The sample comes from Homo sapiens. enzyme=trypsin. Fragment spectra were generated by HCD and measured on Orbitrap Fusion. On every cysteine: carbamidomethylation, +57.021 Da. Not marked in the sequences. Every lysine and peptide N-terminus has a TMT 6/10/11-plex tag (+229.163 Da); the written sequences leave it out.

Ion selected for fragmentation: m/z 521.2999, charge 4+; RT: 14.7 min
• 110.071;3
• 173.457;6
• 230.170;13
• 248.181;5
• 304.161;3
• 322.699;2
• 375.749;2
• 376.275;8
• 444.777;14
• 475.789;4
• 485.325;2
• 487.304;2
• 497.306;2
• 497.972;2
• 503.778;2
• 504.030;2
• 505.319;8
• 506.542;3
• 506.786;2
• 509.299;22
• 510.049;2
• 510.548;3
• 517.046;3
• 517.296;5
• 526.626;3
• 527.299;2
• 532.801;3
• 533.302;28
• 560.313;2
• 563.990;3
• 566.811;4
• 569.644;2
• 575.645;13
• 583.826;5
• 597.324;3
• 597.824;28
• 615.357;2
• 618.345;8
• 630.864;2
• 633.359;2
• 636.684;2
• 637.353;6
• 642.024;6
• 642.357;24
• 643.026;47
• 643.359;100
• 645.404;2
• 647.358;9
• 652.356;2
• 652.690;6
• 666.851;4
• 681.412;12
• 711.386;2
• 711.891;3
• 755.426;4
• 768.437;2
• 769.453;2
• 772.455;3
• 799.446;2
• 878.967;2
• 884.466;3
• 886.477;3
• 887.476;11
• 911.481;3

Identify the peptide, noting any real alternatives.
YKAEDEVQREK
Estimated confidence: 0.99

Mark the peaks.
{"tag ion": 230.170, "y3-17^2": 322.699, "b2^2": 375.749, "y1": 376.275, "y5^2": 444.777, "b4^2": 475.789, "y2-18": 487.304, "y2": 505.319, "y6^2": 509.299, "precursor-17^4": 517.046, "precursor-17^4 isotope": 517.296, "b9^3": 526.626, "b5^2": 533.302, "y10^3": 563.990, "y7^2": 566.811, "b10^3": 569.644, "b6^2": 597.824, "b7^2": 647.358, "y9^2": 666.851, "b8^2": 711.386, "b8^2 isotope": 711.891, "y4-17": 772.455}

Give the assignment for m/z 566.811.
The peak at m/z 566.811 belongs to y7^2, i.e. the last 7 residues (DEVQREK), charge 2+.

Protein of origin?
Heat shock 70 kDa protein 1-like (HSPA1L, P34931), residues 527 to 537.